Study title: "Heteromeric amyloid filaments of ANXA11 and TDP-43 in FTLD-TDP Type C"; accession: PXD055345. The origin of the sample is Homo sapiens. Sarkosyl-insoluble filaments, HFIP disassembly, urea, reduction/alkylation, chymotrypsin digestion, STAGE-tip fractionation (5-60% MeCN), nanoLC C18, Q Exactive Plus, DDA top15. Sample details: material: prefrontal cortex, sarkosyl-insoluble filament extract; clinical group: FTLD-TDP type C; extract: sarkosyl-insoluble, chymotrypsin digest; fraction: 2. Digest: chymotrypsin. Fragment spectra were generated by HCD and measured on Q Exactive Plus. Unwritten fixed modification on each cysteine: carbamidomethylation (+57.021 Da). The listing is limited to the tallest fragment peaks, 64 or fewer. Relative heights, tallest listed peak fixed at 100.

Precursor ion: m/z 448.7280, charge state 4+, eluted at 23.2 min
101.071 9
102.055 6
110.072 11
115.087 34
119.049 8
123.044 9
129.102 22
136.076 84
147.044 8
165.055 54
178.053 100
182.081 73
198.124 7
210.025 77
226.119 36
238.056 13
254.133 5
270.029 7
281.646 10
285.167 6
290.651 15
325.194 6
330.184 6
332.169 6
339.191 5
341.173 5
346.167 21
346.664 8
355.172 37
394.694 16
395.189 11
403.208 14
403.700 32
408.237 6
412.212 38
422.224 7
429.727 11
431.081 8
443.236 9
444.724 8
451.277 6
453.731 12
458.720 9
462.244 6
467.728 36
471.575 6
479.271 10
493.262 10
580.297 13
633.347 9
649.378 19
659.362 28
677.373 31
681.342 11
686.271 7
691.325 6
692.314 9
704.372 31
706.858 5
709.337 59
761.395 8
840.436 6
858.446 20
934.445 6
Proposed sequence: QRHASEPQPGPRAPTY
Estimated confidence: 99%
Not ruled out: none close
Formula: C77H118N26O24 | Monoisotopic mass: 1790.8812 Da | Error: +0.9 ppm | Bonds covered: 11 of 15 | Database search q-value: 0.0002 | Protein's organism: Homo sapiens | Order not fixed by the main ion series: Q1-R2, P11-A13, P14-T15
Fragment ions: 136.076 -> immonium Y; 182.081 -> y1; 709.337 -> b6; 355.172 -> b6++; 467.728 -> b8++; 226.119 -> int(PQ); 403.700 -> b7++; 704.372 -> y6; 346.167 -> b6-H2O++; 858.446 -> y8; 394.694 -> b7-H2O++; 290.651 -> b5++; 580.297 -> b5; 395.189 -> b7-NH3++; 429.727 -> y8++; 110.072 -> immonium H; 681.342 -> a6; 281.646 -> b5-H2O++; 479.271 -> int(PGPRA); 493.262 -> b4; 633.347 -> int(PQPGPR); 692.314 -> b6-NH3; 101.071 -> a1; 458.720 -> b8-H2O++; 761.395 -> y7; 422.224 -> b3; 198.124 -> int(PQ-CO); 285.167 -> b2; 691.325 -> b6-H2O; 102.055 -> immonium E; 408.237 -> int(PGPR); 934.445 -> b8; 471.575 -> b13+++; 840.436 -> y8-H2O; 706.858 -> b13++